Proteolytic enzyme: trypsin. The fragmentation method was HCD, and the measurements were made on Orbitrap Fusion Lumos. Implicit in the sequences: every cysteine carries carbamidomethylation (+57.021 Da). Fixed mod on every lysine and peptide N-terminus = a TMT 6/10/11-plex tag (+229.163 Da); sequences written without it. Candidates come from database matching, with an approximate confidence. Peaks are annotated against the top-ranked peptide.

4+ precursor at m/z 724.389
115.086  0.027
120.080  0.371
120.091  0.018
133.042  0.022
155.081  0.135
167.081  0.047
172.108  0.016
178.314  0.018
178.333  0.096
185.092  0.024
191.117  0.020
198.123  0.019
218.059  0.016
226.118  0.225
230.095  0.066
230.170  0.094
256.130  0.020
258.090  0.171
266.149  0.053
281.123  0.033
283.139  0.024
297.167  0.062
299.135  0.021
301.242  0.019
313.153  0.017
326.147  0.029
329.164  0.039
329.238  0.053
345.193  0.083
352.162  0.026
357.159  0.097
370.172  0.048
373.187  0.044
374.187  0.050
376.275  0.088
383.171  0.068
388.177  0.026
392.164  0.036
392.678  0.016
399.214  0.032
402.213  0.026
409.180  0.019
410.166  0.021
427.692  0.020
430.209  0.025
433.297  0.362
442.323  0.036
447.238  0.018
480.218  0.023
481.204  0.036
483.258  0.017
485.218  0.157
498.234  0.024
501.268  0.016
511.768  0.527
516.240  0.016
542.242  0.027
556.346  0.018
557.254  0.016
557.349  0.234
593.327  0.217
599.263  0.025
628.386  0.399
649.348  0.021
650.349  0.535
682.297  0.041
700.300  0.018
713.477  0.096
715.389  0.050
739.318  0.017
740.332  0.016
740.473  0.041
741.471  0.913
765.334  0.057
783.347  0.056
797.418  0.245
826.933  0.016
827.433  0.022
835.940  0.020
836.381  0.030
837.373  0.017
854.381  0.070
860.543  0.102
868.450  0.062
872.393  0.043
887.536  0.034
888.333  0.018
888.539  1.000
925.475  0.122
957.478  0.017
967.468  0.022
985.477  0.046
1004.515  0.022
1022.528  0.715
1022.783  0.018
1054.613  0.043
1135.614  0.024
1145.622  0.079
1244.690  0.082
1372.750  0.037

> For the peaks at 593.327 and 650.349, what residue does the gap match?
Delta = 57.022; match: glycine (G) (residue mass 57.021).

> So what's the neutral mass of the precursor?
In daltons, 2893.527, from (m/z − 1.00728) × 4.

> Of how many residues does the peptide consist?
Number of residues: 24.

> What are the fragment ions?
376.275 -> y1 +K | 433.297 -> y2 +G | 593.327 -> y3 +C | 297.167 -> y3 2+ | 650.349 -> y4 +G | 797.418 -> y5 +F | 399.214 -> y5 2+ | 868.450 -> y6 +A | 925.475 -> y7 +G | 1022.528 -> y8 +P | 511.768 -> y8 2+ | 1135.614 -> y9 +I | 329.238 -> b1 +V | 442.323 -> b2 +L | 557.349 -> b3 +D | 628.386 -> b4 +A | 741.471 -> b5 +L | 888.539 -> b6 +F | 1145.622 -> b8 +PC | 1244.690 -> b9 +V | 1372.750 -> b10 +Q | 301.242 -> a1 | 713.477 -> a5 | 860.543 -> a6 | 155.081 -> PG internal | 218.059 -> GC internal | 226.118 -> PGA internal | 230.095 -> PC-CO internal | 258.090 -> PC internal | 357.159 -> PCV internal | 373.187 -> PGAF internal | 430.209 -> PGAFG internal | 485.218 -> PCVQ internal | 542.242 -> PCVQG internal | 599.263 -> PCVQGG internal | 120.080 -> Imm-F | 133.042 -> Imm-C(cam) | 230.170 -> cleaved tag

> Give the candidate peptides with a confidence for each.
VLDALFPCVQGGTTAIPGAFGCGK (very strong, 99%)

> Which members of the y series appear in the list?
y1, y2, y3, y4, y5, y6, y7, y8 and y9.

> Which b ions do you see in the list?
b1, b2, b3, b4, b5, b6, b8, b9 and b10.

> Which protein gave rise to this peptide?
V-type proton ATPase catalytic subunit A (ATP6V1A, P38606), residues 233 to 256.

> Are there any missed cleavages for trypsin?
None present.